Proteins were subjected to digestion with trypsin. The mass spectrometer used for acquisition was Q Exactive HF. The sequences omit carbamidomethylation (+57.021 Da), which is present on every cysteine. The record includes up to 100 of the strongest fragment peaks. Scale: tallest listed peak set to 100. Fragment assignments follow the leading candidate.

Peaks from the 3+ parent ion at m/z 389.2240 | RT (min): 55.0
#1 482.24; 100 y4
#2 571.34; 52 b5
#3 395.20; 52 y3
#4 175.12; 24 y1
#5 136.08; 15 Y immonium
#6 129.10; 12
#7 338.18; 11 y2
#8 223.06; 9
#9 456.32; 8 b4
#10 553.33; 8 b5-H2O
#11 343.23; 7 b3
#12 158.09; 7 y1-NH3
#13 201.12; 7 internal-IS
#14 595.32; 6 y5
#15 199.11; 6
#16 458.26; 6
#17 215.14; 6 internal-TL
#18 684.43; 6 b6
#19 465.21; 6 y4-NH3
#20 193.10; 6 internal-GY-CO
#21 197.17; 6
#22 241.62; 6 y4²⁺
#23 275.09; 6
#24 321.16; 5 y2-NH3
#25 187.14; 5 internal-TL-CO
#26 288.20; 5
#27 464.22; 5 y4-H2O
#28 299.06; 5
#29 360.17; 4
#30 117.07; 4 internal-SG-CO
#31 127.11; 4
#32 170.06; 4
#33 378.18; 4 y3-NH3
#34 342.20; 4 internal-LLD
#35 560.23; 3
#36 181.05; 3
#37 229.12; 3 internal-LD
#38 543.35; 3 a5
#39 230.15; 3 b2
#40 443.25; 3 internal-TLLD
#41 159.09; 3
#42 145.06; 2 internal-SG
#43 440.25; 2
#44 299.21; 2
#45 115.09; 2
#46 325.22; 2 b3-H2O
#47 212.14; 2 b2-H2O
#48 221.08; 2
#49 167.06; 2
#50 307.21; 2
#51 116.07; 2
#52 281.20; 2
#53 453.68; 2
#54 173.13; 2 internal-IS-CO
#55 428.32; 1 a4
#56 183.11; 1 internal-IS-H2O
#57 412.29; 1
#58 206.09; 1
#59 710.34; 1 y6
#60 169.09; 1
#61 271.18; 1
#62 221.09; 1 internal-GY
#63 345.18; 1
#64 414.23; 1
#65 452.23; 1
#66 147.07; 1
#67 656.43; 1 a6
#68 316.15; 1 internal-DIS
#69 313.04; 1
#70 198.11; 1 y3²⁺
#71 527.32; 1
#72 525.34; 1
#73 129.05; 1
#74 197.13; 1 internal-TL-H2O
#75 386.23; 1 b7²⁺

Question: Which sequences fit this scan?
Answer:
- KTLLDISGYR (prob. 99%)

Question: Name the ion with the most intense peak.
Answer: m/z: 482.24 | Ion: y4 | Description: the last 4 residues (SGYR), charge 1+

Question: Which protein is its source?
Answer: Protein Smaug homolog 1 (Samd4a, Q8CBY1), residues 552 to 561; it is shared, with other genes numbering 1.

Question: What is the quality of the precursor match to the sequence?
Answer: m/z calculated: 389.2240. Resulting error: -0.1 ppm.

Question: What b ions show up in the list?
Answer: b2, b3, b4, b5, b6 and b7.